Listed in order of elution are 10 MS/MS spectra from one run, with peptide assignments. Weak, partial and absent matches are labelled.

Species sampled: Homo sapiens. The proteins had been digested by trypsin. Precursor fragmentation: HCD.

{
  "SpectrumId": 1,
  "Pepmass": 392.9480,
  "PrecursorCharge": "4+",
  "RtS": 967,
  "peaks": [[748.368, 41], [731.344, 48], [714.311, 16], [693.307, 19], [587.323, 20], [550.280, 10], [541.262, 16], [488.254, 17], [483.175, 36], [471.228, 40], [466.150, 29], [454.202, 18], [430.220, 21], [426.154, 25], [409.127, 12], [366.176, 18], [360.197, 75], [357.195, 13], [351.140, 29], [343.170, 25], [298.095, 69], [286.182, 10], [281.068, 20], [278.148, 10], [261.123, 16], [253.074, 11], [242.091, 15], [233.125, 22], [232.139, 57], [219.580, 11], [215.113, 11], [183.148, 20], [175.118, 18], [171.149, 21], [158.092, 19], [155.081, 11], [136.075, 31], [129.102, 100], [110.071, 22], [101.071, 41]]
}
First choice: C(+57.02)HQGPIKPYQQGR
Confidence: firm
Mods: carbamidomethylation on C1
Mass error: -3.1 ppm
Share of listed intensity explained: 71%
Peak annotations: {"y1+ +R": 175.118, "y2+ +G": 232.139, "y3+ +Q": 360.197, "y4+ +Q": 488.254, "y6+ +PY": 748.368, "b2+ +C(+57.02)H": 298.095, "b3+ +Q": 426.154, "b4+ +G": 483.175, "b4++": 242.091, "b6+ +PI": 693.307, "b9++ +KPY": 541.262, "y1-NH3+": 158.092, "y2-NH3+": 215.113, "y3-NH3+": 343.170, "y4-NH3+": 471.228, "y6-NH3+": 731.344, "y6-NH3++": 366.176, "y7-NH3++": 430.220, "b3-NH3+": 409.127, "b4-NH3+": 466.150, "internal-GP": 155.081, "internal-PY-CO": 233.125, "internal-PY": 261.123, "Imm-Q": 101.071, "Imm-H": 110.071, "Imm-Y": 136.075}

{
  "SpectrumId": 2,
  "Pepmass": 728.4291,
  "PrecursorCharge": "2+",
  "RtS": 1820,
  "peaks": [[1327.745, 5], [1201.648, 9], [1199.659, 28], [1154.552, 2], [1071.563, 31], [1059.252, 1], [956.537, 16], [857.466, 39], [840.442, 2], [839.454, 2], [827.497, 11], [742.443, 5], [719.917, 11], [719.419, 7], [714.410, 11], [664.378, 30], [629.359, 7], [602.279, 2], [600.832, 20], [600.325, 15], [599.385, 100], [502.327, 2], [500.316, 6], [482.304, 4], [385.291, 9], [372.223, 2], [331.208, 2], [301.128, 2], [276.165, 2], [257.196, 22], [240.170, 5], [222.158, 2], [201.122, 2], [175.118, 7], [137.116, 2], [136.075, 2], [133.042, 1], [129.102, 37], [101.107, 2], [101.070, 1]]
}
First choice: KKKDELDPLLTR
Confidence: firm
Mods: none
Mass error: -1.4 ppm
Share of listed intensity explained: 86%
Peak annotations: {"y1+ +R": 175.118, "y2+ +T": 276.165, "y4+ +LL": 502.327, "y5+ +P": 599.385, "y6+ +D": 714.410, "y7+ +L": 827.497, "y8+ +E": 956.537, "y9+ +D": 1071.563, "y10+ +K": 1199.659, "y10++": 600.325, "y11+ +K": 1327.745, "y11++": 664.378, "b2+ +KK": 257.196, "b3+ +K": 385.291, "b4+ +D": 500.316, "b5+ +E": 629.359, "b6+ +L": 742.443, "b7+ +D": 857.466, "y3-NH3+": 372.223, "b2-NH3+": 240.170, "b4-H2O+": 482.304, "b7-H2O+": 839.454, "b7-NH3+": 840.442, "a1+": 101.107, "p-H2O++": 719.419, "p-NH3++": 719.917, "y10++ 13C": 600.832}

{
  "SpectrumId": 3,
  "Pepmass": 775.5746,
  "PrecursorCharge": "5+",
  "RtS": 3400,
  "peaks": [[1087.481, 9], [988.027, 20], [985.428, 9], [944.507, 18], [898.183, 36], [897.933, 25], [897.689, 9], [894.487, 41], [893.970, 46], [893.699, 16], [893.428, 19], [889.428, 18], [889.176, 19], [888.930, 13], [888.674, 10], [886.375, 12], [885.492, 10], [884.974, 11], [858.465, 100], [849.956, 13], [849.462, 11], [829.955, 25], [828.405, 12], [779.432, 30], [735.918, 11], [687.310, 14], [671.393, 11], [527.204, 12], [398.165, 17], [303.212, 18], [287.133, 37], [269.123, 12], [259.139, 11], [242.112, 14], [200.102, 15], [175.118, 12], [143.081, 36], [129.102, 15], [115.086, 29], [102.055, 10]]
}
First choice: AAGSPSSSDQDEKLPGQDESTAGTSEQNDILKVVEKR
Confidence: good
Mods: none
Mass error: -3.8 ppm
Share of listed intensity explained: 60%
Peak annotations: {"y1+ +R": 175.118, "y2+ +K": 303.212, "y11++": 671.393, "y12++ +E": 735.918, "y13++ +S": 779.432, "y14++ +T": 829.955, "y15++ +G": 858.465, "y17++ +TA": 944.507, "y18++ +S": 988.027, "b2+ +AA": 143.081, "b3+ +G": 200.102, "b4+ +S": 287.133, "b14++": 687.310, "y15-H2O++": 849.462, "y15-NH3++": 849.956, "y16-H2O++": 884.974, "b4-H2O+": 269.123, "a2+": 115.086, "a4+": 259.139, "internal-GSP": 242.112, "internal-PGQD": 398.165, "internal-PGQDE": 527.204, "Imm-E": 102.055}

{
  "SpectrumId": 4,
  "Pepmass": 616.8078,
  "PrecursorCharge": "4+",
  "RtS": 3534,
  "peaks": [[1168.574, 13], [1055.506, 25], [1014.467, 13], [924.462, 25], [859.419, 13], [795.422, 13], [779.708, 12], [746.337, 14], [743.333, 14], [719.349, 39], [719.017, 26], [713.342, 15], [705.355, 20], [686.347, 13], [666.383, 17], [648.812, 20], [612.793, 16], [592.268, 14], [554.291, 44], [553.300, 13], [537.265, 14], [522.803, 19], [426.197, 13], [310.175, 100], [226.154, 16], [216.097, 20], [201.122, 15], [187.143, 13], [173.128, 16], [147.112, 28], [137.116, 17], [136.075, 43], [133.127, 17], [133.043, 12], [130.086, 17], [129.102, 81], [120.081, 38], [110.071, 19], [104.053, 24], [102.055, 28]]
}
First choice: KPDNVPKC(+57.02)DEILMEEIKDYK
Confidence: firm
Mods: carbamidomethylation on C8
Mass error: -0.2 ppm
Share of listed intensity explained: 70%
Peak annotations: {"y1+ +K": 147.112, "y2+ +Y": 310.175, "y4+ +KD": 553.300, "y5+ +I": 666.383, "y6+ +E": 795.422, "y7+ +E": 924.462, "y8+ +M": 1055.506, "b2+ +KP": 226.154, "b5+ +DNV": 554.291, "b10++": 592.268, "b11++ +I": 648.812, "b12++ +L": 705.355, "b18+++": 719.017, "y1-H2O+": 129.102, "y1-NH3+": 130.086, "b5-NH3+": 537.265, "internal-PDNV": 426.197, "internal-PKC(+57.02)DEI": 743.333, "Imm-E": 102.055, "Imm-M": 104.053, "Imm-C(cam)": 133.043, "Imm-Y": 136.075, "b18+++ 13C": 719.349}

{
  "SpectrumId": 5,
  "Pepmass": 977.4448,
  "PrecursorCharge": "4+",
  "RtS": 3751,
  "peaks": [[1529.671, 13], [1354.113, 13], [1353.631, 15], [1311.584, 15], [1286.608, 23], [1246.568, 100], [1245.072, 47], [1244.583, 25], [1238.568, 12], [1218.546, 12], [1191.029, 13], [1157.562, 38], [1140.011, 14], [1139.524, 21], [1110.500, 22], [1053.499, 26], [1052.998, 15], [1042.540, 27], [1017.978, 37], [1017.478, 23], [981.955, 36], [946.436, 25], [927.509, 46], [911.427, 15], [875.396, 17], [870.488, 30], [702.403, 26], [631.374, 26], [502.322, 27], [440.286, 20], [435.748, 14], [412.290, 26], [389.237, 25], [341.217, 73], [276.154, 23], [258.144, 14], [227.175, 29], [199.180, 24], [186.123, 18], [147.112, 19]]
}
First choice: FKRPQFSPTGDC(+57.02)QAEAAAAAN(+0.98)GTGGEEDDGPAAELLEK
Confidence: firm
Mods: carbamidomethylation on C12 and deamidation on N21
Mass error: -3.8 ppm
Share of listed intensity explained: 70%
Peak annotations: {"y1+ +K": 147.112, "y2+ +E": 276.154, "y3+ +L": 389.237, "y4+ +L": 502.322, "y5+ +E": 631.374, "y6+ +A": 702.403, "y8+ +PA": 870.488, "y8++": 435.748, "y9+ +G": 927.509, "y10+ +D": 1042.540, "y11+ +D": 1157.562, "y12+ +E": 1286.608, "y15+ +GGE": 1529.671, "b15++": 875.396, "b17++ +AA": 946.436, "b18++ +A": 981.955, "b19++ +A": 1017.478, "b20++ +A": 1052.998, "b21++ +N(+0.98)": 1110.500, "b25++": 1246.568, "y2-H2O+": 258.144, "b11-NH3+": 1244.583, "internal-LL-CO": 199.180, "internal-LL": 227.175, "b19++ 13C": 1017.978, "b20++ 13C": 1053.499}

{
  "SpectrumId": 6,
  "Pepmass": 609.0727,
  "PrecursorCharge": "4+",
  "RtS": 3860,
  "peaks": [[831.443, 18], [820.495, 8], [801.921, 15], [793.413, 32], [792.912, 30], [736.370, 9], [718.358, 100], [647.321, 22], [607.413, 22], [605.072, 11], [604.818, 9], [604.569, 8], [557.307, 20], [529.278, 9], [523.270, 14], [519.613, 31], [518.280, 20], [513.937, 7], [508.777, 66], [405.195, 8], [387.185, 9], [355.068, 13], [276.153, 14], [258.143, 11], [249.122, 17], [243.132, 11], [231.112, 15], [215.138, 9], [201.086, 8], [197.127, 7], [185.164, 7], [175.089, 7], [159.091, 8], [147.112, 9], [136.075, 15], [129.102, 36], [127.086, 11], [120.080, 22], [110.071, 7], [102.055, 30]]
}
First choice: EFEDKKVELKENLIAELEEK
Confidence: good
Mods: none
Mass error: -2.8 ppm
Share of listed intensity explained: 63%
Peak annotations: {"y1+ +K": 147.112, "y2+ +E": 276.153, "y3+ +E": 405.195, "y4+ +L": 518.280, "y5+ +E": 647.321, "y6+ +A": 718.358, "y7+ +I": 831.443, "b13++": 801.921, "y1-H2O+": 129.102, "y2-H2O+": 258.143, "y3-H2O+": 387.185, "b12-H2O++": 736.370, "b13-H2O++": 792.912, "b13-NH3++": 793.413, "a1+": 102.055, "a2+": 249.122, "p-H2O++++": 604.569, "p-NH3++++": 604.818, "internal-AE": 201.086, "internal-EL-CO": 215.138, "internal-EL": 243.132, "Imm-F": 120.080, "p-NH3++++ 13C": 605.072}

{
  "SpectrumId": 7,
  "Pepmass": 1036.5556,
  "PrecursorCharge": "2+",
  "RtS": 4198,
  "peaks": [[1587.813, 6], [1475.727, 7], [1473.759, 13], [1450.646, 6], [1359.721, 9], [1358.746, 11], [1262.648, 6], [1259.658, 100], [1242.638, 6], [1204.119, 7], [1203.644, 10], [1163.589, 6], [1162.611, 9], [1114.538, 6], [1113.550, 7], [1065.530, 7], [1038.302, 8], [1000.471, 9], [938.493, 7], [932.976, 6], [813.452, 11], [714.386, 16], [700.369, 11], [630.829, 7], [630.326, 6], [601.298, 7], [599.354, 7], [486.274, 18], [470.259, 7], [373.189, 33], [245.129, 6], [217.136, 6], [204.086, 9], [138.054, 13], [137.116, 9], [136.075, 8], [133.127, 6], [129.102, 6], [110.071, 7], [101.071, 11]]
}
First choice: IMQLLDVPPGEDKGGYVIK
Confidence: good
Mods: none
Mass error: -2.8 ppm
Share of listed intensity explained: 62%
Peak annotations: {"y11+": 1162.611, "y12+ +P": 1259.658, "y12++": 630.326, "y13+ +V": 1358.746, "y14+ +D": 1473.759, "b2+ +IM": 245.129, "b3+ +Q": 373.189, "b4+ +L": 486.274, "b5+ +L": 599.354, "b6+ +D": 714.386, "b7+ +V": 813.452, "y1-H2O+": 129.102, "y12-NH3+": 1242.638, "a2+": 217.136, "internal-QLLD": 470.259, "Imm-Q": 101.071, "Imm-Y": 136.075, "y12++ 13C": 630.829}

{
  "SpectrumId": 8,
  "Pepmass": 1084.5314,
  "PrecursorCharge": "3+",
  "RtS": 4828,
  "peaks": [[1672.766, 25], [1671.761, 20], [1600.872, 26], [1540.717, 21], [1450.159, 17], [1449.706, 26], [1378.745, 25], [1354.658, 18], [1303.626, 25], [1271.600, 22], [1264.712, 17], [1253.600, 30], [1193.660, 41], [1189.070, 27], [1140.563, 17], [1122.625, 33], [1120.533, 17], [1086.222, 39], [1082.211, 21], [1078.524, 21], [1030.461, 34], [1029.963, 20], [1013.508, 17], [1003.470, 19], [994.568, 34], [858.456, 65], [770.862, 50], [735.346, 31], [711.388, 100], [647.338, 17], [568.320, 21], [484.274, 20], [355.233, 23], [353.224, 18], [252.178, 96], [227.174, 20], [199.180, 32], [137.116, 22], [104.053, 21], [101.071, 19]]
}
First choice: ILQEYVEHQVDDAMM(+15.99)ANAAQKFPFNTPK
Confidence: fair
Also possible: ILQEYVEHQVDDAM(+15.99)MANAAQKFPFNTPK, speculative
Peak annotations (best match): {"b2+ +IL": 227.174, "b3+ +Q": 355.233, "b4+ +E": 484.274, "b5+ +Y": 647.338, "b9+": 1140.563, "b11+ +VD": 1354.658, "b12++ +D": 735.346, "b13+ +A": 1540.717, "b13++": 770.862, "b14+ +M": 1671.761, "a2+": 199.180, "Imm-Q": 101.071, "Imm-M": 104.053, "b14+ 13C": 1672.766}

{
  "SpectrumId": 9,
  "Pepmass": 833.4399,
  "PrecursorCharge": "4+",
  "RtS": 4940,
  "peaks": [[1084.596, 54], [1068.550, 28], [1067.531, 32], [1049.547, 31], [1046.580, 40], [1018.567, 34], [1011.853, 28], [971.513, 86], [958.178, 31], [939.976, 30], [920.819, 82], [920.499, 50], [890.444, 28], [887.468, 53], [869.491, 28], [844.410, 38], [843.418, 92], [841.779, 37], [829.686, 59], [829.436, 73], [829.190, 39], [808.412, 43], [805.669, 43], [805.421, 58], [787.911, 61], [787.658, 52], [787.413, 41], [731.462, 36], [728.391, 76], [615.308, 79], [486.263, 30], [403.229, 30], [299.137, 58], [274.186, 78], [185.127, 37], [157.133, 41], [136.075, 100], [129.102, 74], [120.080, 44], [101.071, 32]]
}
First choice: IANC(+57.02)IVHSTDKGPNSALVQQLIKDLPDEVR
Confidence: good
Mods: carbamidomethylation on C4
Mass error: -2.9 ppm
Share of listed intensity explained: 59%
Peak annotations: {"y2+ +VR": 274.186, "y3+ +E": 403.229, "y5+ +PD": 615.308, "y6+ +L": 728.391, "y7+ +D": 843.418, "y8+ +K": 971.513, "y8++": 486.263, "y9+ +I": 1084.596, "y19++": 1046.580, "y23+++": 841.779, "y24+++ +H": 887.468, "y25+++ +V": 920.499, "y26+++ +I": 958.178, "y28+++ +NC(+57.02)": 1049.547, "b2+ +IA": 185.127, "b7+": 808.412, "b20++": 1067.531, "b22+++ +LI": 787.413, "a2+": 157.133, "p-NH3++++": 829.190, "Imm-Q": 101.071, "p-NH3++++ 13C": 829.436, "p-NH3++++ 13C2": 829.686}

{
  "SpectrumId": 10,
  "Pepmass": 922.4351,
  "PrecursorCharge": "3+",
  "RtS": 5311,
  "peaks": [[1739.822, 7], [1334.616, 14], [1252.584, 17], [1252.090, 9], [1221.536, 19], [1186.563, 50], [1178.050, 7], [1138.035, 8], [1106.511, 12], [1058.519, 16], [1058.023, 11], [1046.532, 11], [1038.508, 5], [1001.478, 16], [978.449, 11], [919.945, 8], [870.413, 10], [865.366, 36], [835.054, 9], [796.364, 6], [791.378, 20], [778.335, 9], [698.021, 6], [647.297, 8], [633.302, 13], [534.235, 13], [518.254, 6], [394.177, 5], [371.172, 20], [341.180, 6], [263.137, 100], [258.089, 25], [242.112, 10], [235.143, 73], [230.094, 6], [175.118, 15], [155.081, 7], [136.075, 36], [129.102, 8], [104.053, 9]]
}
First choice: VYMPC(+57.02)LYVYNKIDQISMEEVDR
Confidence: firm
Mods: carbamidomethylation on C5
Mass error: -2.7 ppm
Share of listed intensity explained: 92%
Peak annotations: {"y1+ +R": 175.118, "y4+ +EVD": 518.254, "y5+ +E": 647.297, "y6+ +M": 778.335, "y7+ +S": 865.366, "y8+ +I": 978.449, "y9+ +Q": 1106.511, "y10+ +D": 1221.536, "y11+ +I": 1334.616, "y14+ +YNK": 1739.822, "y14++": 870.413, "y15++ +V": 919.945, "y16++ +Y": 1001.478, "y17++ +L": 1058.023, "y18++ +C(+57.02)": 1138.035, "y19++ +P": 1186.563, "y19+++": 791.378, "y20++ +M": 1252.090, "y20+++": 835.054, "b2+ +VY": 263.137, "b3+ +M": 394.177, "y19-NH3++": 1178.050, "a2+": 235.143, "internal-PC(+57.02)-CO": 230.094, "internal-PC(+57.02)": 258.089, "internal-PC(+57.02)L": 371.172, "internal-PC(+57.02)LY": 534.235, "internal-PC(+57.02)LYV": 633.302, "internal-PC(+57.02)LYVY": 796.364, "Imm-M": 104.053, "Imm-Y": 136.075, "y17++ 13C": 1058.519, "y20++ 13C": 1252.584}